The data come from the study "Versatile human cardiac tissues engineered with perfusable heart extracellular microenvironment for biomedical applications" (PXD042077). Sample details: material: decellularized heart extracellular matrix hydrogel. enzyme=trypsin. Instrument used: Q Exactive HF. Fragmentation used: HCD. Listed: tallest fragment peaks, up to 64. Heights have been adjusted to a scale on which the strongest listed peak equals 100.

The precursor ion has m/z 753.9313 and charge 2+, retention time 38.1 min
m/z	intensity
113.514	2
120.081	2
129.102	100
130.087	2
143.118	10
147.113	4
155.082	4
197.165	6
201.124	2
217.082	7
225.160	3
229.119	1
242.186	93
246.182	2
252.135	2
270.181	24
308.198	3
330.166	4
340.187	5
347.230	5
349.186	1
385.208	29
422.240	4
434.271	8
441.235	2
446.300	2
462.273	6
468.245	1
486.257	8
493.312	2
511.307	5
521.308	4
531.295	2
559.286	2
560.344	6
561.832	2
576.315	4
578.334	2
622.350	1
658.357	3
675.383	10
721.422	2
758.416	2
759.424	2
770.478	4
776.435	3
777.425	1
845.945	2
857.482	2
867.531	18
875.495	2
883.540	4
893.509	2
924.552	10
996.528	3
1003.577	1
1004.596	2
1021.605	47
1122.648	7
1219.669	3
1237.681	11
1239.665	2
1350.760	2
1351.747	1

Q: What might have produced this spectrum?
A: {"(cam)-VLDTPGPPINVTVK": "fairly high"}

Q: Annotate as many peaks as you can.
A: a1 at 129.102, a2 at 242.186, y10 at 1021.605, b3 at 385.208, b2 at 270.181, y8 at 867.531, y12 at 1237.681, y9 at 924.552, y8(2+) at 434.271, b4 at 486.257, int. DT at 217.082, y11 at 1122.648, y5 at 560.344, int. PGPPI at 462.273, y10(2+) at 511.307, y3 at 347.230, y7 at 770.478, int. PG at 155.082, int. PPINV at 521.308, int. PGPPIN at 576.315, y1 at 147.113, int. LDT at 330.166, int. PPIN at 422.240, y12-18 at 1219.669, int. PPI at 308.198, y13 at 1350.760, int. PGP at 252.135, y1-17 at 130.087, y2 at 246.182, y11(2+) at 561.832, y4 at 446.300, int. VT at 201.124, b4-18 at 468.245, int. LD at 229.119, int. PGPP at 349.186

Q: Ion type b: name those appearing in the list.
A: b2, b3 and b4.

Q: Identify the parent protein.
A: Titin (A0A480SN35), residues 14558 to 14571 (not unique: other genes encoding it, 19).